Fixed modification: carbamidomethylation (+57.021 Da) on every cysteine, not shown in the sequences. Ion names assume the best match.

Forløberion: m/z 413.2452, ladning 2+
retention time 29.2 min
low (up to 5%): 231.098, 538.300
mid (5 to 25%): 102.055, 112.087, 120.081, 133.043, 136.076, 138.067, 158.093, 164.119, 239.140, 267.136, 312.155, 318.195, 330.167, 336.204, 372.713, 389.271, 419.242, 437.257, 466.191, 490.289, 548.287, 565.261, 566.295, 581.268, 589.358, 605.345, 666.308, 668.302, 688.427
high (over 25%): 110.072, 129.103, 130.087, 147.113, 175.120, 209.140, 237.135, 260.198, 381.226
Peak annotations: 147.113 [y_1 +K]; 260.198 [y_2 +L]; 490.289 [y_4 +TE]; 589.358 [y_5 +V]; 688.427 [y_6 +V]; 237.135 [b_2 +HV]; 336.204 [b_3 +V]; 437.257 [b_4 +T]; 566.295 [b_5 +E]; 129.103 [y_1-H2O]; 130.087 [y_1-NH3]; 318.195 [b_3-H2O]; 419.242 [b_4-H2O]; 548.287 [b_5-H2O]; 209.140 [a_2]; 538.300 [a_5]; 231.098 [internal TE]; 312.155 [internal VTE-H2O]; 330.167 [internal VTE]; 102.055 [imm. E]; 110.072 [imm. H]
Best match: HVVTELK [0.99]
Formula: C37H64N10O11; Mass error: +0.3 ppm; Matched intensity: 63%; Bond coverage: 6 of 6; From protein: GB1/RHD3-type G domain-containing protein (A0A8R2HST4); Taxon: Bombyx mori; Order taken from the database: none

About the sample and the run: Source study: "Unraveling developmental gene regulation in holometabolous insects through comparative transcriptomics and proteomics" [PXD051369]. The sample originates from Bombyx mori. Sample conditions: material: whole animal; time: pupa, day 3 post-pupation; stage: pupa. The proteins were cleaved with trypsin. Measured on Orbitrap Exploris 480 (HCD).